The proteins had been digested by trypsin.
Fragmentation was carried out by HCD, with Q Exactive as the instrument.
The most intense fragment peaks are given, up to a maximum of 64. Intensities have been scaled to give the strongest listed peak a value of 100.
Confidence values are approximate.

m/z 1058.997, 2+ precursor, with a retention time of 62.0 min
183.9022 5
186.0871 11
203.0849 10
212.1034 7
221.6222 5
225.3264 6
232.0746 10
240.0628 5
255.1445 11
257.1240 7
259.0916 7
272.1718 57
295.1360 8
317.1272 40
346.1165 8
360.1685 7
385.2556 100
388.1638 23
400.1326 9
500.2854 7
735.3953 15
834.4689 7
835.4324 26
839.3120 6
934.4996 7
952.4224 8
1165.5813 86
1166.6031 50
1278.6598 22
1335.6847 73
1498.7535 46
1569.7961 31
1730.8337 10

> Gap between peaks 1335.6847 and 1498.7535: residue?
The separation is 163.0688, consistent with tyrosine (Y) at residue mass 163.0633.

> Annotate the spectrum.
{"AN internal": 186.09, "b_2": 203.08, "AC[Carbamidomethyl] internal": 232.07, "y_2-17": 255.14, "ANA internal": 257.12, "y_2": 272.17, "b_3": 317.13, "NAC[Carbamidomethyl] internal": 346.12, "a_4": 360.17, "y_3": 385.26, "b_4": 388.16, "y_4": 500.29, "y_7": 835.43, "b_8": 839.31, "y_8": 934.50, "y_11": 1165.58, "y_12": 1278.66, "y_13": 1335.68, "y_14": 1498.75, "y_15": 1569.80}

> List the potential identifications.
MANAC[Carbamidomethyl]AYGLGSSVFSTDIPR [very strong, 99%]

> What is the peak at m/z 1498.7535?
m/z 1498.7535 represents y_14, namely the last 14 residues (YGLGSSVFSTDIPR), charge 1+.

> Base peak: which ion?
The ion at m/z 385.2556 is y_3, corresponding to the last 3 residues (IPR), charge 1+.